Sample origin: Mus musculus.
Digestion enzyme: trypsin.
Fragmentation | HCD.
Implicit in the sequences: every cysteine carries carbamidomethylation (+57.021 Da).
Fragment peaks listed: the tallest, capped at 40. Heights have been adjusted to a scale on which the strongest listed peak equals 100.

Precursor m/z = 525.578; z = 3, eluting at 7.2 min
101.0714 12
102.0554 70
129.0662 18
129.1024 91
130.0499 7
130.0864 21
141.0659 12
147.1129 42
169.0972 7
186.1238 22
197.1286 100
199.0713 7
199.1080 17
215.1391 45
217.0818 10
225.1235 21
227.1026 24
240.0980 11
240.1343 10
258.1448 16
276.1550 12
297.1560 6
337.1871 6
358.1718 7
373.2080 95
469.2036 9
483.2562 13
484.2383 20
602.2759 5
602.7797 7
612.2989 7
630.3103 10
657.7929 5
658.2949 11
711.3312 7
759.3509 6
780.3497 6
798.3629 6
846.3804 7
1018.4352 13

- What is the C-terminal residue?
  Lysine, written K.

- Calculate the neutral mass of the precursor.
  Subtract 1.00728 from the m/z and multiply the result by 3: 1573.712 Da.

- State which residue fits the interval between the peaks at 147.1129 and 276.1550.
  With a residue mass of 129.0426, glutamate (E) matches the gap of 129.0421.

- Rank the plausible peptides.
  ELEGKGDSEEQPEK
Certainty: almost certain
Other contenders: nothing close

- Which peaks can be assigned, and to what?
  y1+ +K = 147.1129 | y2+ +E = 276.1550 | y3+ +P = 373.2080 | y5+ +EQ = 630.3103 | y6+ +E = 759.3509 | y7+ +S = 846.3804 | y9+ +GD = 1018.4352 | y11++ +GK = 602.2759 | y1-H2O+ = 129.1024 | y1-NH3+ = 130.0864 | y2-H2O+ = 258.1448 | y4-H2O+ = 483.2562 | y4-NH3+ = 484.2383 | y5-H2O+ = 612.2989 | y12-H2O++ = 657.7929 | b2-H2O+ = 225.1235 | b7-H2O+ = 711.3312 | b8-H2O+ = 798.3629 | a1+ = 102.0554 | a2+ = 215.1391 | int GK = 186.1238 | int SE-H2O = 199.0713 | int PE-CO = 199.1080 | int SE = 217.0818 | int PE = 227.1026 | int GKGD = 358.1718 | immonium Q = 101.0714 | y11++ isotope = 602.7797

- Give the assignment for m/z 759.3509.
  The signal at m/z 759.3509 corresponds to y6+, namely the last 6 residues (EEQPEK), charge 1+.

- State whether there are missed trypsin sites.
  The number of missed sites is 1: after K5.

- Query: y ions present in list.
  y1, y2, y3, y5, y6, y7, y9 and y11.